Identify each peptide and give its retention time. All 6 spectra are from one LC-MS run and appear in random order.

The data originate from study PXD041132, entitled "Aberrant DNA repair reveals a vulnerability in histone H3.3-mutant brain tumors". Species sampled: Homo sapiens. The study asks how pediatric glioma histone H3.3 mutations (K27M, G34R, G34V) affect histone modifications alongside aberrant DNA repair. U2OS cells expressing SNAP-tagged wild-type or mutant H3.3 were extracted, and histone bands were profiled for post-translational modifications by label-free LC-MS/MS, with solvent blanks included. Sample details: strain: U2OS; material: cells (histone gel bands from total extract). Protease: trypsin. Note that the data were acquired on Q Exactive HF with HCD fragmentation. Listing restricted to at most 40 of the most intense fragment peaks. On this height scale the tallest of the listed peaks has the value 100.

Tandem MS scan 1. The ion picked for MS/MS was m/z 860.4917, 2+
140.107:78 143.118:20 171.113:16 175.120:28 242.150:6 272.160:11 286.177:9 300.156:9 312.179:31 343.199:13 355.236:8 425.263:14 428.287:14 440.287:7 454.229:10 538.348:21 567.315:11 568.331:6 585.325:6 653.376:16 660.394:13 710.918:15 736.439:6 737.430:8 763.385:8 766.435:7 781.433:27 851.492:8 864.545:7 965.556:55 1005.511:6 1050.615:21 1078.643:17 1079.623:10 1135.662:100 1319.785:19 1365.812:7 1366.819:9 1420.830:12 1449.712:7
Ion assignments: 175.120 y1 +R, 312.179 y2 +H, 425.263 y3 +I, 538.348 y4 +L, 653.376 y5 +D, 781.433 y6 +Q, 965.556 y7 +K[+56.0262], 1078.643 y8 +I, 1135.662 y9 +G, 568.331 y9^2, 1319.785 y10 +K[+56.0262], 660.394 y10^2, 1420.830 y11 +T, 710.918 y11^2, 171.113 b2 +GL, 300.156 b3 +E, 585.325 b5 +TK[+56.0262], 766.435 y12-H2O^2, 567.315 b5-H2O, 143.118 a2, 272.160 a3, 851.492 precursor-H2O^2, 242.150 K[+56.0262]G internal, 286.177 TK[+56.0262] internal, 343.199 TK[+56.0262]G internal, 355.236 K[+56.0262]GI internal
Sequences that fit:
* GLETK[+56.0262]GIK[+56.0262]QDLIHR - fairly confident, 90%
tR = 56.2 min

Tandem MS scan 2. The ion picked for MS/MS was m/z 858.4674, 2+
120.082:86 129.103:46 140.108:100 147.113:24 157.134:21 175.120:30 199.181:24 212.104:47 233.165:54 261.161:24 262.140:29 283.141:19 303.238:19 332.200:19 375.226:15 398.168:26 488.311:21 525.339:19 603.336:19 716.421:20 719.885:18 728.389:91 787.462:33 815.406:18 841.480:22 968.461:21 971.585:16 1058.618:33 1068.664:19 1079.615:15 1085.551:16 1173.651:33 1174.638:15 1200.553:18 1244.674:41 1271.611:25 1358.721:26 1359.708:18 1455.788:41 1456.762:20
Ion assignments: 147.113 y1 +K, 262.140 y2 +D, 375.226 y3 +L, 488.311 y4 +L, 603.336 y5 +D, 716.421 y6 +L, 787.462 y7 +A, 971.585 y8 +K[+56.0262], 1058.618 y9 +S, 1173.651 y10 +D, 1244.674 y11 +A, 1358.721 y12 +N, 1455.788 y13 +P, 728.389 y13^2, 261.161 b2 +LF, 129.103 y1-H2O, 719.885 y13-NH3^2, 233.165 a2, 212.104 PN internal, 283.141 PNA internal, 398.168 PNAD internal, 120.082 imm F
Sequences that fit:
* LFPNADSK[+56.0262]ALDLLDK - fairly confident, 90%
tR = 63.2 min

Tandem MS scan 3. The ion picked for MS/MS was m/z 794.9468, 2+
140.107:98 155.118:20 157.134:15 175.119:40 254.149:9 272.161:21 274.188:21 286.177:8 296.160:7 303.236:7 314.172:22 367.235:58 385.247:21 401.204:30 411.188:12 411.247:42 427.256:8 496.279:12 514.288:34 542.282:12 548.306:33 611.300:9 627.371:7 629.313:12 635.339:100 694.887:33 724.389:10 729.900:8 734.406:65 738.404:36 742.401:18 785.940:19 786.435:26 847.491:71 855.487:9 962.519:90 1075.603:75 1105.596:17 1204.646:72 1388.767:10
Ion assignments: 175.119 y1 +R, 274.188 y2 +V, 411.247 y3 +H, 548.306 y4 +H, 635.339 y5 +S, 734.406 y6 +V, 847.491 y7 +L, 962.519 y8 +D, 1075.603 y9 +L, 1204.646 y10 +E, 1388.767 y11 +K[+56.0262], 694.887 y11^2, 738.404 y12^2 +S, 385.247 b3 +LSK[+56.0262], 514.288 b4 +E, 627.371 b5 +L, 742.401 b6 +D, 855.487 b7 +L, 367.235 b3-H2O, 496.279 b4-H2O, 724.389 b6-H2O, 785.940 precursor-H2O^2, 786.435 precursor-NH3^2, 254.149 SK[+56.0262]-H2O internal, 272.161 SK[+56.0262] internal, 286.177 K[+56.0262]E-CO internal, 296.160 K[+56.0262]E-H2O internal, 314.172 K[+56.0262]E internal, 401.204 SK[+56.0262]E internal, 427.256 K[+56.0262]EL internal, 542.282 K[+56.0262]ELD internal
Sequences that fit:
* LSK[+56.0262]ELDLVSHHVR - fairly confident, 90%
tR = 49.4 min

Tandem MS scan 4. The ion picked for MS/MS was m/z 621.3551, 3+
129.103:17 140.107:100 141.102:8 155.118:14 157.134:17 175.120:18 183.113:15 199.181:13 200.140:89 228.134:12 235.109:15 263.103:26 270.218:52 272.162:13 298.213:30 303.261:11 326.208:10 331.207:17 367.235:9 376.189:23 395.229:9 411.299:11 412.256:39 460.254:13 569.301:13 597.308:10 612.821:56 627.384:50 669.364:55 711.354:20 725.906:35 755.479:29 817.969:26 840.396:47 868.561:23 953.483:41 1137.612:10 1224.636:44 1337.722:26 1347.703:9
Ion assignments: 175.120 y1 +R, 331.207 y3 +GV, 460.254 y4 +E, 597.308 y5 +H, 711.354 y6 +N, 840.396 y7 +E, 953.483 y8 +I, 1137.612 y9 +K[+56.0262], 569.301 y9^2, 1224.636 y10 +S, 612.821 y10^2, 1337.722 y11 +I, 669.364 y11^2, 725.906 y12^2 +I, 817.969 y13^2 +K[+56.0262], 228.134 b2 +NI, 412.256 b3 +K[+56.0262], 395.229 b3-NH3, 200.140 a2, 270.218 IK[+56.0262]-CO internal, 272.162 SK[+56.0262] internal, 298.213 IK[+56.0262] internal, 411.299 IK[+56.0262]I internal
Sequences that fit:
* NIK[+56.0262]IISK[+56.0262]IENHEGVR - fairly confident, 90%
tR = 59.4 min

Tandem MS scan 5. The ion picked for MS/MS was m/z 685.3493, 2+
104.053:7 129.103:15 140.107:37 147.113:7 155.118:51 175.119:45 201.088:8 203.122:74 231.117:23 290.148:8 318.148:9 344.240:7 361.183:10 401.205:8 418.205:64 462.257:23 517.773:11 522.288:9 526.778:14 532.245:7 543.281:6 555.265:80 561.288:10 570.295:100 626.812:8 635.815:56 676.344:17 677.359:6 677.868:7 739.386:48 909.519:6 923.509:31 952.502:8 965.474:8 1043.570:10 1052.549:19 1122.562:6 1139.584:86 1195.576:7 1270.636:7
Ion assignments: 175.119 y1 +R, 290.148 y2 +D, 361.183 y3 +A, 418.205 y4 +G, 555.265 y5 +H, 739.386 y6 +K[+56.0262], 923.509 y7 +K[+56.0262], 462.257 y7^2, 1052.549 y8 +E, 526.778 y8^2, 1139.584 y9 +S, 570.295 y9^2, 635.815 y10^2 +M, 231.117 b2 +VM, 318.148 b3 +S, 952.502 b7, 1195.576 b10 +GAD, 517.773 y8-H2O^2, 1122.562 y9-NH3, 561.288 y9-H2O^2, 626.812 y10-H2O^2, 203.122 a2, 676.344 precursor-H2O^2, 401.205 SEK[+56.0262] internal, 532.245 MSEK[+56.0262] internal, 104.053 imm M
Sequences that fit:
* VMSEK[+56.0262]K[+56.0262]HGADR - fairly confident, 90%
tR = 34.2 min

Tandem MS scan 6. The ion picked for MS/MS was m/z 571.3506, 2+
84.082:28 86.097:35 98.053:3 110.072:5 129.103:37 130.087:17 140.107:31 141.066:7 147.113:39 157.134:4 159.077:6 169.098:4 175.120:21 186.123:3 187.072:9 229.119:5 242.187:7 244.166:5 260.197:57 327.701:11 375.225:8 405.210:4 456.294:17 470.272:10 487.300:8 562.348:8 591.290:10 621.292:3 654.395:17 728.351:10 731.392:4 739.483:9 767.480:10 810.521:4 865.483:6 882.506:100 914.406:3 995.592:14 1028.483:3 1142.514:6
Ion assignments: 147.113 y1 +K, 260.197 y2 +L, 375.225 y3 +D, 470.272 b4, 654.395 b5 +K[+56.0262], 327.701 b5^2, 767.480 b6 +I, 882.506 b7 +D, 995.592 b8 +L, 129.103 y1-H2O, 130.087 y1-NH3, 242.187 y2-H2O, 865.483 b7-NH3, 739.483 a6, 562.348 precursor-H2O^2, 229.119 ID internal, 84.082 imm K-NH3, 86.097 imm L/I
Sequences that fit:
* RALEK[+56.0262]IDLK - fairly confident, 90%
tR = 46.9 min